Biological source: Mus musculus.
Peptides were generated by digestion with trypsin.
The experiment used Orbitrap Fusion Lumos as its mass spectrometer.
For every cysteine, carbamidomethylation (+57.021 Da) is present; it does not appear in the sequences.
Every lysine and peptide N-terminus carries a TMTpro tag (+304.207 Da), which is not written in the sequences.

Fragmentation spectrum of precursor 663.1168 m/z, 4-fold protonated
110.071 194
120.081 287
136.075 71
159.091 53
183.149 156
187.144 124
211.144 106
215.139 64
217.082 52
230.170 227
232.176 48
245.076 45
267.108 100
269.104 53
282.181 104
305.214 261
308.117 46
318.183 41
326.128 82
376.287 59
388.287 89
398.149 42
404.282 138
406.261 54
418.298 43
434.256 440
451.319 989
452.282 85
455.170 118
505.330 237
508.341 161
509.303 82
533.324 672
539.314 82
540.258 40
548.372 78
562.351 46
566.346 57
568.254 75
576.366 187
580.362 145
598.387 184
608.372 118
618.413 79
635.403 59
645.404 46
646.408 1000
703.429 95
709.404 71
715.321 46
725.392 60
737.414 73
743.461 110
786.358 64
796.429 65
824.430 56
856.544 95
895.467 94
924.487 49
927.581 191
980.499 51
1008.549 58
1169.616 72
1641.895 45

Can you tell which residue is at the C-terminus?
Lysine, symbol K.

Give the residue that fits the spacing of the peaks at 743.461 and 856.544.
Here the gap is 113.083, a match for leucine or isoleucine (L/I) with its residue mass of 113.084.

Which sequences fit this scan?
EVLPLAFLGMHEIADEEK
Confidence: high, 99%
Also possible: -

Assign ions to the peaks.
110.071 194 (imm. H)
120.081 287 (imm. F)
136.075 71 (unknown)
159.091 53 (unknown)
183.149 156 (LP-CO internal)
187.144 124 (unknown)
211.144 106 (LP internal)
215.139 64 (unknown)
217.082 52 (DE-CO internal)
230.170 227 (unknown)
232.176 48 (unknown)
245.076 45 (DE internal)
267.108 100 (HE internal)
269.104 53 (MH internal)
282.181 104 (PLA internal)
305.214 261 (tag ion)
308.117 46 (unknown)
318.183 41 (FLG internal)
326.128 82 (GMH internal)
376.287 59 (unknown)
388.287 89 (unknown)
398.149 42 (MHE internal)
404.282 138 (unknown)
406.261 54 (a1)
418.298 43 (unknown)
434.256 440 (b1)
451.319 989 (y1)
452.282 85 (unknown)
455.170 118 (GMHE internal)
505.330 237 (a2)
508.341 161 (unknown)
509.303 82 (unknown)
533.324 672 (b2)
539.314 82 (unknown)
540.258 40 (unknown)
548.372 78 (unknown)
562.351 46 (y2-H2O)
566.346 57 (unknown)
568.254 75 (unknown)
576.366 187 (unknown)
580.362 145 (y2)
598.387 184 (unknown)
608.372 118 (unknown)
618.413 79 (a3)
635.403 59 (unknown)
645.404 46 (unknown)
646.408 1000 (b3)
703.429 95 (unknown)
709.404 71 (y3)
715.321 46 (unknown)
725.392 60 (unknown)
737.414 73 (unknown)
743.461 110 (b4)
786.358 64 (unknown)
796.429 65 (unknown)
824.430 56 (y4)
856.544 95 (b5)
895.467 94 (y5)
924.487 49 (unknown)
927.581 191 (b6)
980.499 51 (unknown)
1008.549 58 (y6)
1169.616 72 (unknown)
1641.895 45 (b12)

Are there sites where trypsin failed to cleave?
No site was missed.

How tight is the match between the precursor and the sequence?
The m/z calculates to 663.1168, so the error is 0.0 ppm.